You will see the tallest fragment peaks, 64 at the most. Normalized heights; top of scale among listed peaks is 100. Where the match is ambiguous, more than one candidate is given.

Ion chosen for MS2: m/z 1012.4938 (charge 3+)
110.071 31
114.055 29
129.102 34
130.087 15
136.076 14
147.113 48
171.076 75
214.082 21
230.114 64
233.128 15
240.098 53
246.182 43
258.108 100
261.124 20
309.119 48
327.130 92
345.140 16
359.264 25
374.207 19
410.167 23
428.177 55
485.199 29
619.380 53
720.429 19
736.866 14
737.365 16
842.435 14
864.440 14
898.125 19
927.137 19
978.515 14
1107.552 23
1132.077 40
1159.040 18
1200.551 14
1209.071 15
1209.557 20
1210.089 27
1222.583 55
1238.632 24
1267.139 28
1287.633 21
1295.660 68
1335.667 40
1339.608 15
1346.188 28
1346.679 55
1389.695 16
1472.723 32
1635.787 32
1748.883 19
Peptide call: [Acetyl]-AGSSTGGGGVGETKVIYHLDEEETPYLVK
Conf.: 99%
Chemical formula: C133H207N33O48
Theoretical neutral mass: 3034.4771 Da
Matched intensity: 83%
Protein: Segment polarity protein dishevelled homolog DVL-2 (DVL2, O14641)
Location: 2-30
Order taken from the database: G8-V10, G11-V15, P25-Y26
Annotation: 147.113 is y1, 246.182 is y2, 359.264 is y3, 619.380 is y5, 720.429 is y6, 978.515 is y8, 1107.552 is y9, 1222.583 is y10, 1335.667 is y11, 1472.723 is y12, 736.866 is y12++, 1635.787 is y13, 1748.883 is y14, 1132.077 is y19++, 1238.632 is y22++, 1267.139 is y23++, 1295.660 is y24++, 1346.188 is y25++, 1389.695 is y26++, 114.055 is b1, 171.076 is b2, 258.108 is b3, 345.140 is b4, 129.102 is y1-H2O, 130.087 is y1-NH3, 240.098 is b3-H2O, 327.130 is b4-H2O, 428.177 is b5-H2O, 485.199 is b6-H2O, 1200.551 is b24-NH3++, 230.114 is a3, 233.128 is internal-PY-CO, 261.124 is internal-PY, 374.207 is internal-PYL, 110.071 is imm(H), 136.076 is imm(Y), 737.365 is y12++ iso1, 1346.679 is y25++ iso1

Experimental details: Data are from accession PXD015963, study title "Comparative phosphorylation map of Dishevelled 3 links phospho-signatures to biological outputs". Source species: Homo sapiens. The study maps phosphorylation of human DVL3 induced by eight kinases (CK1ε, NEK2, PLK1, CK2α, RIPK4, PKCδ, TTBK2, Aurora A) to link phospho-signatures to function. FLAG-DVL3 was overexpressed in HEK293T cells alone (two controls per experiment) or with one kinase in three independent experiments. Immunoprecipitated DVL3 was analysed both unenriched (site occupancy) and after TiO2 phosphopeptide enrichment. Experimental condition: strain: HEK293T; material: cells, anti-FLAG immunoprecipitate (DVL3 gel band); genotype: FLAG-DVL3 overexpression; treatment: CK2α co-expression; extract: unenriched digest. The protein sample was treated with trypsin for digestion. Spectra from LTQ Orbitrap Elite, fragmentation method HCD.